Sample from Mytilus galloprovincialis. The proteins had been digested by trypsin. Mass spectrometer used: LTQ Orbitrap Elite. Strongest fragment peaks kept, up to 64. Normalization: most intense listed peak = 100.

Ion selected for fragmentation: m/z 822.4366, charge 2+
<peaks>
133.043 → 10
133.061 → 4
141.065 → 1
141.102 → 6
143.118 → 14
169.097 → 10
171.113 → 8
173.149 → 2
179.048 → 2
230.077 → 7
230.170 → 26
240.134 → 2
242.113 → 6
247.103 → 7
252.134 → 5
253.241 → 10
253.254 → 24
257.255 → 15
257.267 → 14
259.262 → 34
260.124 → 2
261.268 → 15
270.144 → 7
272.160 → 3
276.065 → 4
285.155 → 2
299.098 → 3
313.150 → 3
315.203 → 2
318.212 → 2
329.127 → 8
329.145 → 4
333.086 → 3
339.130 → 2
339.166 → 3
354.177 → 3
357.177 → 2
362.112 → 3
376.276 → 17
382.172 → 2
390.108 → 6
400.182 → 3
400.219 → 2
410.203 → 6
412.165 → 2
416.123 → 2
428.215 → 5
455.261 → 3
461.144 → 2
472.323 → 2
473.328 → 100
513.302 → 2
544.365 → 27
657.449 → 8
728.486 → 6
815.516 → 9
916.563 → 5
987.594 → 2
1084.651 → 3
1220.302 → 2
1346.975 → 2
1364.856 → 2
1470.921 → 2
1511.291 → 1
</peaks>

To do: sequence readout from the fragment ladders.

Since the precursor at m/z 822.4366 has charge 2+, its neutral mass is 1642.859 Da.

From the C-terminus, the y series, with water plus one proton (19.018) as its origin:
y1 376.276: +357.258 = K(+229.16)
y2 473.328: +97.052 = P
y3 544.365: +71.037 = A
y4 657.449: +113.084 = L/I
y5 728.486: +71.037 = A
y6 815.516: +87.030 = S
y7 916.563: +101.047 = T
y8 987.594: +71.031 = A
y9 1084.651: +97.057 = P
Spacing between the final y ion and MH+: 559.21 = a gap that this step does not resolve

b series, N-terminal end first, starting from the mass of a proton (1.007):
b2 171.113: +170.106 = possibly A + V, or G + L/I (order not shown)
b? 285.155: +114.042 = maybe N, or G + G
b? 400.182: +115.027 = D

Across the two ladders, b 400.182 to the complement of y 1084.651: 160.04 = C(+57.02)

Sequence with mass gaps: [gap 170.106][gap 114.042]DC[Carbamidomethyl]PATSALAPK[TMT6plex]. I and L are not distinguished.

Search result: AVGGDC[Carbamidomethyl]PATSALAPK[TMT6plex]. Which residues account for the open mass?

170.106 = AV (calculated 170.106)
114.042 = GG (calculated 114.043)
Peptide mass: 1642.855 Da (calculated).

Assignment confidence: 99%
Assignments: y2 at 473.328, y3 at 544.365, tag ion at 230.170, y1 at 376.276, a2 at 143.118, imm(C(cam)) at 133.043, internal-PA at 169.097, y6 at 815.516, internal-C[Carbamidomethyl]PA at 329.127, b2 at 171.113, y4 at 657.449, internal-PAT at 270.144, internal-GGD at 230.077, internal-ATS-H2O at 242.113, y5 at 728.486, internal-PA-CO at 141.102, internal-GGDC[Carbamidomethyl] at 390.108, internal-PAT-H2O at 252.134, y7 at 916.563, internal-PATSA at 428.215, internal-VGGD at 329.145, internal-DC[Carbamidomethyl] at 276.065, y9 at 1084.651, internal-SAL at 272.160, internal-GDC[Carbamidomethyl] at 333.086, b5 at 400.182, b4 at 285.155, internal-ATS at 260.124, y8 at 987.594, internal-PATS at 357.177, b5-H2O at 382.172